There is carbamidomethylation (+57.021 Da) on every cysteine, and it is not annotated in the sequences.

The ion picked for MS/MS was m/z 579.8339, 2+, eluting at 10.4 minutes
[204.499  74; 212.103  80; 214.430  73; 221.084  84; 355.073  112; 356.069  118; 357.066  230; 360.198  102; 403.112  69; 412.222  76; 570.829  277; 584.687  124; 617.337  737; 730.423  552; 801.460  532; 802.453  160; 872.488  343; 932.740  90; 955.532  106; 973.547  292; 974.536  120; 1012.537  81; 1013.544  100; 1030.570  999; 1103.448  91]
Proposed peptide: KGTAALGK[+72.0211]ANR (0.90)
Chemical formula: C48H87N17O16
Error: +1.4 ppm
Cleavages seen: 7 of 10
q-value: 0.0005
Protein: DNA polymerase delta subunit 3 (POLD3, Q15054)
Measured neutral mass: 1157.653 Da
Order taken from the database: G7-K8, A9-R11
Fragment matches: 360.198 y3; 412.222 b5-NH3; 570.829 p-H2O(2+); 617.337 y5; 730.423 y6; 801.460 y7; 872.488 y8; 955.532 y9-H2O; 973.547 y9; 1013.544 y10-NH3; 1030.570 y10

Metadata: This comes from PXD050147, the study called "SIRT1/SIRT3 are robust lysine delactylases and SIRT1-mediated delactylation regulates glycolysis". Organism of origin: Homo sapiens. The sample: strain: HepG2; material: cells; health: hepatoblastoma; genotype: SIRT1 knockout; extract: lysine lactylation peptide enrichment (pan anti-Kla). The digest was prepared with trypsin. The measurements used Q Exactive HF as the mass spectrometer and HCD for fragmentation.